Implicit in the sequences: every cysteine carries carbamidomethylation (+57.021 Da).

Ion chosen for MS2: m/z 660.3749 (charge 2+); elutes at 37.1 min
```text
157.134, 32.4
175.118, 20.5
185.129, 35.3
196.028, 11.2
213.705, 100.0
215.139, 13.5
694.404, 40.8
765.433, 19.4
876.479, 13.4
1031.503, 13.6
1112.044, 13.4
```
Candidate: ALELQAPSVVHR
Conf.: 0.90
Close rivals: nothing close
Modified residues: none
Chemical formula: C58H98N18O17
Share of listed intensity explained: 52%
Organism: Mycobacterium tuberculosis
Matched peaks: 157.134: a2; 175.118: y1; 185.129: b2; 694.404: y6; 765.433: y7; 876.479: y8-NH3

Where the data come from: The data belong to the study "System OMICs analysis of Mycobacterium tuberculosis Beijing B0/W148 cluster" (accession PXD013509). Organism(s): Mycobacterium tuberculosis. Conditions of this sample: material: cells; medium: Middlebrook 7H9 with OADC; extract: whole-cell lysate, in-gel trypsin digest. Digest: trypsin. The experiment used Q Exactive as its mass spectrometer.